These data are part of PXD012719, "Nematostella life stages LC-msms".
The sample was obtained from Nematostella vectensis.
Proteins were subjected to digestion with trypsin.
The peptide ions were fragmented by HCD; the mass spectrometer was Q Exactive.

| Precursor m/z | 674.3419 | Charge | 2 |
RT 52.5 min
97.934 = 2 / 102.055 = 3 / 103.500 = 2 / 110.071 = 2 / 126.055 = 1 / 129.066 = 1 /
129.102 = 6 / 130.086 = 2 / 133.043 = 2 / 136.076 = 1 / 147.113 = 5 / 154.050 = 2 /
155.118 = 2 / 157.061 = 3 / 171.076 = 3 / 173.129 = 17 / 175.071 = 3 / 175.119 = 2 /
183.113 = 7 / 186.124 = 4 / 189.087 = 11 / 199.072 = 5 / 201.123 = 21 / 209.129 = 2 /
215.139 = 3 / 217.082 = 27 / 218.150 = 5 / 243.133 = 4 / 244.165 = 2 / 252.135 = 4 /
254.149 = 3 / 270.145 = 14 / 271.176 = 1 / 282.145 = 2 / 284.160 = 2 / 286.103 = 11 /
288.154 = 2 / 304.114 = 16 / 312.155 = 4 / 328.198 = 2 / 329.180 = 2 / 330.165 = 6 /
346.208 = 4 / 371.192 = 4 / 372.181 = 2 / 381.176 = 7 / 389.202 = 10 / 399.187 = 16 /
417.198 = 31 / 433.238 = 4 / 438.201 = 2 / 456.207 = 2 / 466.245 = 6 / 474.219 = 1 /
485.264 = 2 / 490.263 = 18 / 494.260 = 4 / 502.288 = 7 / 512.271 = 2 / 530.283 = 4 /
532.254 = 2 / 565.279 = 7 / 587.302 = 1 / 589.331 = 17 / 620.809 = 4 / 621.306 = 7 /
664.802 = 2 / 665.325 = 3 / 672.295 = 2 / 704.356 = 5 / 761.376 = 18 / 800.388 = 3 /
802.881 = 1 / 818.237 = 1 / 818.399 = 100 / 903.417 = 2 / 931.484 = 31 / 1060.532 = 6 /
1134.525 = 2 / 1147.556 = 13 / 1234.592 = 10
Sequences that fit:
#1 ISSEIGGDVGSQAK (confidence 99%)
Modified residues: none
Mass error: +1.1 ppm
Cleavages seen: 13 of 13
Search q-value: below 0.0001
Source protein: Adenylyl cyclase-associated protein (NEMVEDRAFT_v1g161560, A7RQH5)
Taxon: Nematostella vectensis
Observed mass: 1346.669 Da
Order not shown by the fragments: none
Labelled peaks: y1+ +K 147.113, y2+ +A 218.150, y3+ +Q 346.208, y4+ +S 433.238, y5+ +G 490.263, y6+ +V 589.331, y7+ +D 704.356, y8+ +G 761.376, y9+ +G 818.399, y10+ +I 931.484, y10++ 466.245, y11+ +E 1060.532, y12+ +S 1147.556, y13+ +S 1234.592, b2+ +IS 201.123, b3+ +S 288.154, b4+ +E 417.198, b5+ +I 530.283, b6+ +G 587.302, y1-H2O+ 129.102, y1-NH3+ 130.086, y3-H2O+ 328.198, y3-NH3+ 329.180, y9-H2O+ 800.388, y12-H2O++ 565.279, b2-H2O+ 183.113, b3-H2O+ 270.145, b4-H2O+ 399.187, b5-H2O+ 512.271, a2+ 173.129, a4+ 389.202, a5+ 502.288, SS-H2O internal 157.061, SS internal 175.071, SE-CO internal 189.087, SE-H2O internal 199.072, EI-CO internal 215.139, SE internal 217.082, EI internal 243.133, SSE-H2O internal 286.103, SSE internal 304.114, SEI-H2O internal 312.155, SEI internal 330.165, imm. E 102.055